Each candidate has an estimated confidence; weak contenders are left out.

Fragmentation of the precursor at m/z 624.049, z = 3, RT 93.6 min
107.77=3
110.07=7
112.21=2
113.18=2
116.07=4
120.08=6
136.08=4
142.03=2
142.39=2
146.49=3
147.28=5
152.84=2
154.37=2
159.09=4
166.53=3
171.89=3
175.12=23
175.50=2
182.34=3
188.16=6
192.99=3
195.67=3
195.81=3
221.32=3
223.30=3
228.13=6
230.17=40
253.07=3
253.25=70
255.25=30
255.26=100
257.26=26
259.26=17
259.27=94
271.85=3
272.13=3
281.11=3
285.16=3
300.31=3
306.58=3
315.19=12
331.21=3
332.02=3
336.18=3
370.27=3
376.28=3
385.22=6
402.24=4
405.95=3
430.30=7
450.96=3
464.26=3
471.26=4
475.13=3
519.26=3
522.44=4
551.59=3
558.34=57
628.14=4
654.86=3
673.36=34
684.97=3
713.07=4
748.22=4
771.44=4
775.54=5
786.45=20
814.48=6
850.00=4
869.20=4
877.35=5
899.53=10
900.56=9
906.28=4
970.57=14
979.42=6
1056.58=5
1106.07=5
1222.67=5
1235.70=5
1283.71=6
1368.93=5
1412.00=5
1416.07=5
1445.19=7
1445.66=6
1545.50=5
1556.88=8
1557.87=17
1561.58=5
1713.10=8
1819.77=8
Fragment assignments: y1 +R (175.12), y3 +GV (331.21), y4 +A (402.24), y6 +GV (558.34), y7 +N(deam) (673.36), y8 +I (786.45), y9 +L (899.53), y10 +A (970.57), y13 +ANQ (1283.71), b4 (900.56), y4-17 (385.22), int. GVA (228.13), int. N(deam)GV (272.13), int. GVAG (285.16), cleaved tag (230.17)
Leading candidate: (tmt)-K(tmt)ANQALIN(deam)GVAGVR (99%)
Modified residues: a TMT 6/10/11-plex tag on the N-terminus, a TMT 6/10/11-plex tag on K1 and deamidation on N8
Molecular formula: C76[13C]8H146N22[15N]2O23
Share of listed intensity explained: 27%
Bond coverage: 9 of 13
Observed mass: 1869.125 Da
Residues whose order the peaks leave open: A2-Q4, G9-V10, G12-V13

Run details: Sample from Mytilus galloprovincialis. Recorded for this sample: run type: fraction series; material: hemocytes; tmt mix: 5 control and 5 Vibrio splendidus infected pools; fraction: high pH fraction 7. The peptides come from proteins digested with trypsin. MS/MS acquired on LTQ Orbitrap Elite.